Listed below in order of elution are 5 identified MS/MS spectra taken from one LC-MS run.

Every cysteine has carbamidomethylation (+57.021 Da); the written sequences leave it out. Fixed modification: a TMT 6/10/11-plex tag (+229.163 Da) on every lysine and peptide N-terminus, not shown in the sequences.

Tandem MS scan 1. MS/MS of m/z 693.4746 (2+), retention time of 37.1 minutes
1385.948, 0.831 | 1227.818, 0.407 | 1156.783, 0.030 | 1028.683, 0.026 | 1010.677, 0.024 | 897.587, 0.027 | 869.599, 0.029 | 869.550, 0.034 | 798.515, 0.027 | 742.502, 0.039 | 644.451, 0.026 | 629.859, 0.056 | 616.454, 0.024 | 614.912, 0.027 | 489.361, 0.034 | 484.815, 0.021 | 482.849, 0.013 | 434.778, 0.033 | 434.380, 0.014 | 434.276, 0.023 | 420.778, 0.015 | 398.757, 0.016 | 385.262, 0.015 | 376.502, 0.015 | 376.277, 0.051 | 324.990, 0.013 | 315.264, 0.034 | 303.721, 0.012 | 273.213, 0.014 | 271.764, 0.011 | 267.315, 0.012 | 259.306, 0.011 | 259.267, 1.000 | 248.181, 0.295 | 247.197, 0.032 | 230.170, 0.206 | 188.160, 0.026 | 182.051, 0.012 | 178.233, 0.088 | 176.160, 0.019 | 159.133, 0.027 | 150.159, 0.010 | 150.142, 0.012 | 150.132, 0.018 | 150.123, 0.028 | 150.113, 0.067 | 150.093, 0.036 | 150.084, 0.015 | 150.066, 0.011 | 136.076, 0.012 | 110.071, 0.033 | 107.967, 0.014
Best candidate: GKGPVLK
Probability correct: 90%
PTMs: only the fixed ones; From protein: DNA topoisomerase 1 (topA, P39814)
Identified fragments:
1385.948, 0.831 [prec] | 1227.818, 0.407 [n/a] | 1156.783, 0.030 [n/a] | 1028.683, 0.026 [n/a] | 1010.677, 0.024 [b6] | 897.587, 0.027 [b5] | 869.599, 0.029 [a5] | 869.550, 0.034 [n/a] | 798.515, 0.027 [b4] | 742.502, 0.039 [y5] | 644.451, 0.026 [b2] | 629.859, 0.056 [n/a] | 616.454, 0.024 [a2] | 614.912, 0.027 [n/a] | 489.361, 0.034 [y2] | 484.815, 0.021 [n/a] | 482.849, 0.013 [n/a] | 434.778, 0.033 [n/a] | 434.380, 0.014 [n/a] | 434.276, 0.023 [n/a] | 420.778, 0.015 [n/a] | 398.757, 0.016 [n/a] | 385.262, 0.015 [n/a] | 376.502, 0.015 [n/a] | 376.277, 0.051 [y1] | 324.990, 0.013 [n/a] | 315.264, 0.034 [n/a] | 303.721, 0.012 [n/a] | 273.213, 0.014 [n/a] | 271.764, 0.011 [n/a] | 267.315, 0.012 [n/a] | 259.306, 0.011 [n/a] | 259.267, 1.000 [n/a] | 248.181, 0.295 [n/a] | 247.197, 0.032 [n/a] | 230.170, 0.206 [whole tag] | 188.160, 0.026 [n/a] | 182.051, 0.012 [n/a] | 178.233, 0.088 [n/a] | 176.160, 0.019 [n/a] | 159.133, 0.027 [n/a] | 150.159, 0.010 [n/a] | 150.142, 0.012 [n/a] | 150.132, 0.018 [n/a] | 150.123, 0.028 [n/a] | 150.113, 0.067 [n/a] | 150.093, 0.036 [n/a] | 150.084, 0.015 [n/a] | 150.066, 0.011 [n/a] | 136.076, 0.012 [n/a] | 110.071, 0.033 [n/a] | 107.967, 0.014 [n/a]

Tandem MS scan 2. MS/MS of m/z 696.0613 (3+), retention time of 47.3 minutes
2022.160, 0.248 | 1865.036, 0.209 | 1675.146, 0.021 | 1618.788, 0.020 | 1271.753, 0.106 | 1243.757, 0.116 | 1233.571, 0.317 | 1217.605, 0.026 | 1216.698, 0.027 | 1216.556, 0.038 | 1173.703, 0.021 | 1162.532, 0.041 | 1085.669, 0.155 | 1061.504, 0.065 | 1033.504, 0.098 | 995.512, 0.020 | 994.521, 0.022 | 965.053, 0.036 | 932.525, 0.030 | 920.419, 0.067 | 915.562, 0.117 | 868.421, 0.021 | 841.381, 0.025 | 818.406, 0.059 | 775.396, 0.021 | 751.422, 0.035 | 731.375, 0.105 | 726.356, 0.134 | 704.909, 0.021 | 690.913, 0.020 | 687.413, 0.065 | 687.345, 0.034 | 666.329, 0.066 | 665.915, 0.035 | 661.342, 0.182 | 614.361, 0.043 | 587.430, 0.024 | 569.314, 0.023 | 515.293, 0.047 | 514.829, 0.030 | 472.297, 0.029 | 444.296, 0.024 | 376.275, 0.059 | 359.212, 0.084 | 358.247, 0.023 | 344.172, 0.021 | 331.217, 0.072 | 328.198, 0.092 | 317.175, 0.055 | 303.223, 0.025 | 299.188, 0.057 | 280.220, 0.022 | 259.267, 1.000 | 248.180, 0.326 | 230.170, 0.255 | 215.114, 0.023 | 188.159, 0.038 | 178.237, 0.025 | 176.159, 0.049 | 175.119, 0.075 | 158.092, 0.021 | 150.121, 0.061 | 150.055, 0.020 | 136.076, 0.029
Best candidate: KQAELGWHVM(ox)VTGR
Probability correct: 90%
PTMs: oxidation on M10; From protein: Probable 2,4-dienoyl-CoA reductase [(2E)-enoyl-CoA-producing] (fadH, O34717)
Identified fragments:
2022.160, 0.248 [n/a] | 1865.036, 0.209 [n/a] | 1675.146, 0.021 [n/a] | 1618.788, 0.020 [n/a] | 1271.753, 0.106 [b7] | 1243.757, 0.116 [a7] | 1233.571, 0.317 [n/a] | 1217.605, 0.026 [n/a] | 1216.698, 0.027 [n/a] | 1216.556, 0.038 [n/a] | 1173.703, 0.021 [n/a] | 1162.532, 0.041 [n/a] | 1085.669, 0.155 [b6] | 1061.504, 0.065 [n/a] | 1033.504, 0.098 [n/a] | 995.512, 0.020 [n/a] | 994.521, 0.022 [y9-CH4SO] | 965.053, 0.036 [n/a] | 932.525, 0.030 [n/a] | 920.419, 0.067 [n/a] | 915.562, 0.117 [b4] | 868.421, 0.021 [n/a] | 841.381, 0.025 [n/a] | 818.406, 0.059 [n/a] | 775.396, 0.021 [n/a] | 751.422, 0.035 [y7-CH4SO] | 731.375, 0.105 [n/a] | 726.356, 0.134 [n/a] | 704.909, 0.021 [b8 2+] | 690.913, 0.020 [n/a] | 687.413, 0.065 [n/a] | 687.345, 0.034 [n/a] | 666.329, 0.066 [n/a] | 665.915, 0.035 [n/a] | 661.342, 0.182 [n/a] | 614.361, 0.043 [y6-CH4SO] | 587.430, 0.024 [b1] | 569.314, 0.023 [n/a] | 515.293, 0.047 [y5-CH4SO] | 514.829, 0.030 [b5 2+] | 472.297, 0.029 [n/a] | 444.296, 0.024 [n/a] | 376.275, 0.059 [n/a] | 359.212, 0.084 [n/a] | 358.247, 0.023 [b2 2+] | 344.172, 0.021 [n/a] | 331.217, 0.072 [n/a] | 328.198, 0.092 [n/a] | 317.175, 0.055 [n/a] | 303.223, 0.025 [n/a] | 299.188, 0.057 [n/a] | 280.220, 0.022 [n/a] | 259.267, 1.000 [n/a] | 248.180, 0.326 [n/a] | 230.170, 0.255 [whole tag] | 215.114, 0.023 [y2-NH3] | 188.159, 0.038 [n/a] | 178.237, 0.025 [n/a] | 176.159, 0.049 [n/a] | 175.119, 0.075 [y1] | 158.092, 0.021 [y1-NH3] | 150.121, 0.061 [n/a] | 150.055, 0.020 [n/a] | 136.076, 0.029 [n/a]

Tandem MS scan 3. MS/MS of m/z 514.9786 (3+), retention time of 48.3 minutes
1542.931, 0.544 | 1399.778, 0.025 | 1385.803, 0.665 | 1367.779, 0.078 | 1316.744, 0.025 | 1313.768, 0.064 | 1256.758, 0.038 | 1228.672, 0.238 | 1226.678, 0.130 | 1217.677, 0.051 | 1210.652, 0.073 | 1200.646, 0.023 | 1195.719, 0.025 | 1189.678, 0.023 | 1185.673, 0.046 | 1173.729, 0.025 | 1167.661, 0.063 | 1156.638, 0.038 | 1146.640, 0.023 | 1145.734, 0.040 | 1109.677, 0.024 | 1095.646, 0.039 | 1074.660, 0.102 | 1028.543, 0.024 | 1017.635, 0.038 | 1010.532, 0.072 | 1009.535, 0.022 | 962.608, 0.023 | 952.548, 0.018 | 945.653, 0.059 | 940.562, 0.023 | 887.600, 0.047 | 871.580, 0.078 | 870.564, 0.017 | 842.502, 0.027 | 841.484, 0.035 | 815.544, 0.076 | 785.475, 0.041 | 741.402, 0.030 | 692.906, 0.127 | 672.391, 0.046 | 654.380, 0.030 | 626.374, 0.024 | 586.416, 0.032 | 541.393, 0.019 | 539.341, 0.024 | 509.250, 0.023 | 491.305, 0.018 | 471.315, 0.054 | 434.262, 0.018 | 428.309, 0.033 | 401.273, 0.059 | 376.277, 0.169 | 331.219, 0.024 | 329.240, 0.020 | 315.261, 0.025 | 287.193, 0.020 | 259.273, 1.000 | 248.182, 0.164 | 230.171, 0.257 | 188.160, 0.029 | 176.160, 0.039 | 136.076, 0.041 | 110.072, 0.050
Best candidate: GFFNKDK
Probability correct: 90%
PTMs: only the fixed ones; From protein: Small, acid-soluble spore protein J (sspJ, Q7WY58)
Identified fragments:
1542.931, 0.544 [prec] | 1399.778, 0.025 [n/a] | 1385.803, 0.665 [n/a] | 1367.779, 0.078 [n/a] | 1316.744, 0.025 [n/a] | 1313.768, 0.064 [n/a] | 1256.758, 0.038 [n/a] | 1228.672, 0.238 [n/a] | 1226.678, 0.130 [n/a] | 1217.677, 0.051 [n/a] | 1210.652, 0.073 [n/a] | 1200.646, 0.023 [n/a] | 1195.719, 0.025 [n/a] | 1189.678, 0.023 [n/a] | 1185.673, 0.046 [n/a] | 1173.729, 0.025 [n/a] | 1167.661, 0.063 [b6] | 1156.638, 0.038 [n/a] | 1146.640, 0.023 [n/a] | 1145.734, 0.040 [n/a] | 1109.677, 0.024 [y5] | 1095.646, 0.039 [n/a] | 1074.660, 0.102 [n/a] | 1028.543, 0.024 [n/a] | 1017.635, 0.038 [n/a] | 1010.532, 0.072 [n/a] | 1009.535, 0.022 [n/a] | 962.608, 0.023 [y4] | 952.548, 0.018 [n/a] | 945.653, 0.059 [n/a] | 940.562, 0.023 [n/a] | 887.600, 0.047 [n/a] | 871.580, 0.078 [n/a] | 870.564, 0.017 [n/a] | 842.502, 0.027 [n/a] | 841.484, 0.035 [n/a] | 815.544, 0.076 [n/a] | 785.475, 0.041 [n/a] | 741.402, 0.030 [n/a] | 692.906, 0.127 [n/a] | 672.391, 0.046 [n/a] | 654.380, 0.030 [n/a] | 626.374, 0.024 [n/a] | 586.416, 0.032 [n/a] | 541.393, 0.019 [n/a] | 539.341, 0.024 [n/a] | 509.250, 0.023 [n/a] | 491.305, 0.018 [y2] | 471.315, 0.054 [n/a] | 434.262, 0.018 [b2] | 428.309, 0.033 [n/a] | 401.273, 0.059 [n/a] | 376.277, 0.169 [y1] | 331.219, 0.024 [n/a] | 329.240, 0.020 [n/a] | 315.261, 0.025 [n/a] | 287.193, 0.020 [b1] | 259.273, 1.000 [n/a] | 248.182, 0.164 [n/a] | 230.171, 0.257 [whole tag] | 188.160, 0.029 [n/a] | 176.160, 0.039 [n/a] | 136.076, 0.041 [n/a] | 110.072, 0.050 [n/a]

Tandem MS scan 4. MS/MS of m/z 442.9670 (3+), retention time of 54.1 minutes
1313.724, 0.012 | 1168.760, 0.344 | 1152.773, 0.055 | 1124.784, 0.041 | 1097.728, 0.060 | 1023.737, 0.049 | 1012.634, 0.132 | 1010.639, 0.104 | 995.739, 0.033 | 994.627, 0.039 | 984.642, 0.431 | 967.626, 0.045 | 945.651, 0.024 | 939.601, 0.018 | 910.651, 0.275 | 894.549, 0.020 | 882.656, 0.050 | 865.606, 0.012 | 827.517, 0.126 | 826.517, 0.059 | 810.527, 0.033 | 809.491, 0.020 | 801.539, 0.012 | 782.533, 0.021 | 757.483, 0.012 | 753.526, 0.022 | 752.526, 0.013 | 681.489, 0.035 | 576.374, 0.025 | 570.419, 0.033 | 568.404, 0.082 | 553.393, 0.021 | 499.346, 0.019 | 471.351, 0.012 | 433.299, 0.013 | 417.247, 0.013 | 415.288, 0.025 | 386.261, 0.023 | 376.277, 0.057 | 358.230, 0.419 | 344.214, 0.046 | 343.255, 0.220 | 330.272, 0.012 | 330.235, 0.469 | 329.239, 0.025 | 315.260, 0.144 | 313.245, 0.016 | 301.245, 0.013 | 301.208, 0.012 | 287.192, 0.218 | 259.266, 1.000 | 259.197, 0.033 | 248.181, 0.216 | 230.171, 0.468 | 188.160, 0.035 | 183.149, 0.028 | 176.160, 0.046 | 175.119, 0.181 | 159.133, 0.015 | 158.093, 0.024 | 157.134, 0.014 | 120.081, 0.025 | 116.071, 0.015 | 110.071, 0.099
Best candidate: LPIKIER
Probability correct: 98%
PTMs: only the fixed ones; From protein: Alkaline phosphatase synthesis sensor protein PhoR (phoR, P23545)
Identified fragments:
1313.724, 0.012 [n/a] | 1168.760, 0.344 [n/a] | 1152.773, 0.055 [b6] | 1124.784, 0.041 [a6] | 1097.728, 0.060 [n/a] | 1023.737, 0.049 [b5] | 1012.634, 0.132 [n/a] | 1010.639, 0.104 [n/a] | 995.739, 0.033 [a5] | 994.627, 0.039 [n/a] | 984.642, 0.431 [y6] | 967.626, 0.045 [n/a] | 945.651, 0.024 [n/a] | 939.601, 0.018 [n/a] | 910.651, 0.275 [b4] | 894.549, 0.020 [n/a] | 882.656, 0.050 [a4] | 865.606, 0.012 [n/a] | 827.517, 0.126 [n/a] | 826.517, 0.059 [n/a] | 810.527, 0.033 [internal-PIKIE] | 809.491, 0.020 [n/a] | 801.539, 0.012 [n/a] | 782.533, 0.021 [n/a] | 757.483, 0.012 [y4-NH3] | 753.526, 0.022 [n/a] | 752.526, 0.013 [n/a] | 681.489, 0.035 [internal-PIKI] | 576.374, 0.025 [n/a] | 570.419, 0.033 [n/a] | 568.404, 0.082 [internal-PIK] | 553.393, 0.021 [b3] | 499.346, 0.019 [n/a] | 471.351, 0.012 [n/a] | 433.299, 0.013 [n/a] | 417.247, 0.013 [y3] | 415.288, 0.025 [n/a] | 386.261, 0.023 [n/a] | 376.277, 0.057 [n/a] | 358.230, 0.419 [n/a] | 344.214, 0.046 [n/a] | 343.255, 0.220 [b1] | 330.272, 0.012 [n/a] | 330.235, 0.469 [n/a] | 329.239, 0.025 [n/a] | 315.260, 0.144 [a1] | 313.245, 0.016 [n/a] | 301.245, 0.013 [n/a] | 301.208, 0.012 [n/a] | 287.192, 0.218 [n/a] | 259.266, 1.000 [n/a] | 259.197, 0.033 [n/a] | 248.181, 0.216 [n/a] | 230.171, 0.468 [whole tag] | 188.160, 0.035 [n/a] | 183.149, 0.028 [n/a] | 176.160, 0.046 [n/a] | 175.119, 0.181 [y1] | 159.133, 0.015 [n/a] | 158.093, 0.024 [y1-NH3] | 157.134, 0.014 [n/a] | 120.081, 0.025 [n/a] | 116.071, 0.015 [n/a] | 110.071, 0.099 [n/a]

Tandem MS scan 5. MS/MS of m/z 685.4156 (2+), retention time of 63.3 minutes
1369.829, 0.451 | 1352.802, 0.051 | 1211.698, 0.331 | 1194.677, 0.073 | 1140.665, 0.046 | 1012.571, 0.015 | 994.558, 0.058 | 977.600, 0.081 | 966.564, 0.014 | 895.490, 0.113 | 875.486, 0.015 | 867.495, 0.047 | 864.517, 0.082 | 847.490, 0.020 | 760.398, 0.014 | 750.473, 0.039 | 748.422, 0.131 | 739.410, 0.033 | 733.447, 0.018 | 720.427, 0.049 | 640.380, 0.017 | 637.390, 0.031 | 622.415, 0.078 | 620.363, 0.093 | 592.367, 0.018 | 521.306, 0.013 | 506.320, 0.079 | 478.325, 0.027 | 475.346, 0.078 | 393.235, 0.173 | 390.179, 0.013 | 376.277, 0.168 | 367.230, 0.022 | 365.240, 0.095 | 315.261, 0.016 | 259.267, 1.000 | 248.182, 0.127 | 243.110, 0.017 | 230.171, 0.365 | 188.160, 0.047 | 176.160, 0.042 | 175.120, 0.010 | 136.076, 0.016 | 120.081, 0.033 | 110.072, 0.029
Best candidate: YLNQFVK
Probability correct: 99%
PTMs: only the fixed ones; From protein: FMN-dependent NADH:quinone oxidoreductase 1 (azoR1, O35022)
Identified fragments:
1369.829, 0.451 [prec] | 1352.802, 0.051 [n/a] | 1211.698, 0.331 [n/a] | 1194.677, 0.073 [n/a] | 1140.665, 0.046 [n/a] | 1012.571, 0.015 [n/a] | 994.558, 0.058 [b6] | 977.600, 0.081 [y6] | 966.564, 0.014 [a6] | 895.490, 0.113 [b5] | 875.486, 0.015 [n/a] | 867.495, 0.047 [a5] | 864.517, 0.082 [y5] | 847.490, 0.020 [y5-NH3] | 760.398, 0.014 [n/a] | 750.473, 0.039 [y4] | 748.422, 0.131 [b4] | 739.410, 0.033 [n/a] | 733.447, 0.018 [y4-NH3] | 720.427, 0.049 [a4] | 640.380, 0.017 [n/a] | 637.390, 0.031 [n/a] | 622.415, 0.078 [y3] | 620.363, 0.093 [b3] | 592.367, 0.018 [a3] | 521.306, 0.013 [n/a] | 506.320, 0.079 [b2] | 478.325, 0.027 [a2] | 475.346, 0.078 [y2] | 393.235, 0.173 [b1] | 390.179, 0.013 [internal-NQF] | 376.277, 0.168 [y1] | 367.230, 0.022 [y4-NH3 2+] | 365.240, 0.095 [a1] | 315.261, 0.016 [n/a] | 259.267, 1.000 [n/a] | 248.182, 0.127 [n/a] | 243.110, 0.017 [n/a] | 230.171, 0.365 [whole tag] | 188.160, 0.047 [n/a] | 176.160, 0.042 [n/a] | 175.120, 0.010 [n/a] | 136.076, 0.016 [imm Y] | 120.081, 0.033 [imm F] | 110.072, 0.029 [n/a]

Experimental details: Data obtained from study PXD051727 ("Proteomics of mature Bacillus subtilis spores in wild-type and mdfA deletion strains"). The sample under study is from Bacillus subtilis PY79. Recorded for this sample: strain: PY79; material: mature spores; extract: high pH reversed-phase peptide fraction; fraction: 7. enzyme=trypsin. Source instrument: Orbitrap Fusion.